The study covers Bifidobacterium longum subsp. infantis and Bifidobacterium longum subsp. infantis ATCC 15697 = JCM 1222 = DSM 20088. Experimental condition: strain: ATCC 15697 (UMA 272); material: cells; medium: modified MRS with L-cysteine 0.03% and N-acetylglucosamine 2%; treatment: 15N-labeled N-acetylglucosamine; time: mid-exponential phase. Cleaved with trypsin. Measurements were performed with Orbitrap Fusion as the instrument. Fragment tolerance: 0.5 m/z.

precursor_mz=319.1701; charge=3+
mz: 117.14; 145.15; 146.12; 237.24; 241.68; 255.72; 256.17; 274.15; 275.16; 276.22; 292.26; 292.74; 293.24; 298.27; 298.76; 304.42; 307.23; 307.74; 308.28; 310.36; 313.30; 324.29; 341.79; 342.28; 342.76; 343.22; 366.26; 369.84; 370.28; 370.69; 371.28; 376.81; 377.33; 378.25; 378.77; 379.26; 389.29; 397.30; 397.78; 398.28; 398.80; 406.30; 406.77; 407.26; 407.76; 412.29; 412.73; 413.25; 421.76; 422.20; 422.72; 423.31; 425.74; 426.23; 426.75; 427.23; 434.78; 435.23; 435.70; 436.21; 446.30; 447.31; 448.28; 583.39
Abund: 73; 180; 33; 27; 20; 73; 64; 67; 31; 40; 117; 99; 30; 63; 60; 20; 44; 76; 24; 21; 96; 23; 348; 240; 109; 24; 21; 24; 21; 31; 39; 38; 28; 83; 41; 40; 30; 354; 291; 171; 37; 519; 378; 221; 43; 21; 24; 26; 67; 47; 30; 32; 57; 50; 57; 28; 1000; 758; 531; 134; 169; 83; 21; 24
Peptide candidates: {"SGEVHGLTR": "very high, 99%"}
Chemical formula: C39H66N14O14; Calculated monoisotopic mass: 954.4883 Da; Precursor mass error: +0.2 ppm; Share of listed intensity explained: 35%; Cleavages seen: 7 of 8; Species: Bifidobacterium longum; Neutral mass: 954.488 Da; Order not fixed by the main ion series: T8-R9
Matched peaks:
| m/z | ion |
|---|---|
| 276.22 | y2 |
| 389.29 | y3 |
| 446.30 | y4 |
| 583.39 | y5 |
| 292.26 | y5 2+ |
| 341.79 | y6 2+ |
| 406.30 | y7 2+ |
| 434.78 | y8 2+ |
| 145.15 | b2 |
| 274.15 | b3 |
| 117.14 | a2 |
| 313.30 | precursor-H2O 3+ |